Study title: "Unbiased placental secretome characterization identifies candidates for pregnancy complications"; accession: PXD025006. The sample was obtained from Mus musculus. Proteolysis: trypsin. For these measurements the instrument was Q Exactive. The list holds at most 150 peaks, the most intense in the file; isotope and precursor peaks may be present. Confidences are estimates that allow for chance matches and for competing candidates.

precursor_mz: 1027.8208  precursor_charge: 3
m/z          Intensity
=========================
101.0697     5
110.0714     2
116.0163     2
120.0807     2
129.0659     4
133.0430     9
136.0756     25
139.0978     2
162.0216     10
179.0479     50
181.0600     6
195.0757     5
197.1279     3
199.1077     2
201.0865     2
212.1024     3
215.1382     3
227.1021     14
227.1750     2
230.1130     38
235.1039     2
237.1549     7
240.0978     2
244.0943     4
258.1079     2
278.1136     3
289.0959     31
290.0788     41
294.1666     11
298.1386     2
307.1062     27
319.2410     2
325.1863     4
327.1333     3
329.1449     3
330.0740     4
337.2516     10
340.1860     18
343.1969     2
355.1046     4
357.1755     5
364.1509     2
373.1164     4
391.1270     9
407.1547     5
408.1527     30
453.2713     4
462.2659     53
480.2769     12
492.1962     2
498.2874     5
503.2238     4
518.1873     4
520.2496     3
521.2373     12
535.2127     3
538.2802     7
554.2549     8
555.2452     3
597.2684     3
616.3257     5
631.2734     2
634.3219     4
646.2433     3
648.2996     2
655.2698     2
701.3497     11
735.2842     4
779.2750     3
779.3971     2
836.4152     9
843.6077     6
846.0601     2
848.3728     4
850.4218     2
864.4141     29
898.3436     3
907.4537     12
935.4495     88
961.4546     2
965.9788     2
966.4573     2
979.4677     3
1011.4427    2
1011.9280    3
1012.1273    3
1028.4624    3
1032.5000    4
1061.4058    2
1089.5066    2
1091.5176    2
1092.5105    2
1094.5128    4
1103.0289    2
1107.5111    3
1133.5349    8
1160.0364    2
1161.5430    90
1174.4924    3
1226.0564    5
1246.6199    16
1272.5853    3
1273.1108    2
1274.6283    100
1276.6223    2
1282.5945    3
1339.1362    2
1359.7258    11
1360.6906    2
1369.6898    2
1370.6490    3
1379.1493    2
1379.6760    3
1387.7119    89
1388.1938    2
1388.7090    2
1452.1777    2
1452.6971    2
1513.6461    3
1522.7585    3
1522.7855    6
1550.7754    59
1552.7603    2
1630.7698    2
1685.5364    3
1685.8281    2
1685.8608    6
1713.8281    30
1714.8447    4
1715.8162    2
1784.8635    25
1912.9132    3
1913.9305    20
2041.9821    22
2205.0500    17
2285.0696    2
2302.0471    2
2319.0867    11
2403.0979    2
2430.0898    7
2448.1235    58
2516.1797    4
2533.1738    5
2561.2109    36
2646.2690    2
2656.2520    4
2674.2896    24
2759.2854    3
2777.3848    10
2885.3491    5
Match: RHPYFYAPELLYYAEQYNEILTQC(cam)
ID confidence: 99%
Modified residues: carbamidomethylation on C24 | Chemical formula: C144H201N33O41S | Precursor mass error: +0.9 ppm | Intensity explained: 77% | From protein: Albumin (Alb, P07724) | Location: 169-192 | Species: Mus musculus | Measured neutral mass: 3080.441 Da
Peaks accounted for: 101.07 imm. Q, 110.07 imm. H, 120.08 imm. F, 133.04 imm. C(cam), 136.08 imm. Y, 179.05 y1, 197.13 int LT-H2O, 199.11 int PE-CO, 201.09 int AE, 212.10 int TQ-H2O, 215.14 int LT, 227.10 int PE, 227.18 int LL, 230.11 int TQ, 240.10 int EQ-H2O, 244.09 int NE, 258.11 int EQ, 278.11 int YN, 289.10 y2-H2O, 290.08 y2-NH3, 294.17 b2, 298.14 int APE, 307.11 y2, 325.19 int LTQ-H2O, 327.13 int YY, 329.14 int AEQ, 340.19 int PEL, 343.20 int LTQ, 357.18 int NEI, 364.15 int YAE, 391.13 y3-NH3, 407.15 int YNE, 408.15 y3, 453.27 int PELL, 503.22 y4-H2O, 521.24 y4, 535.21 int EQYN, 634.32 y5, 701.35 b5, 779.40 int PELLYY, 836.42 a6, 864.41 b6, 907.45 a7, 935.45 b7, 1032.50 b8, 1094.51 b17-NH3++, 1103.03 b17++, 1160.04 b18++, 1161.54 b9, 1272.59 b20-NH3++, 1274.63 b10, 1359.73 a11, 1369.69 b11-H2O, 1387.71 b11, 1388.71 b11 13C, 1513.65 y12-H2O, 1522.79 a12, 1550.78 b12, 1713.83 b13, 1714.84 b13 13C, 1784.86 b14, 1913.93 b15, 2041.98 b16, 2205.05 b17, 2302.05 b18-NH3, 2319.09 b18, 2448.12 b19, 2561.21 b20, 2674.29 b21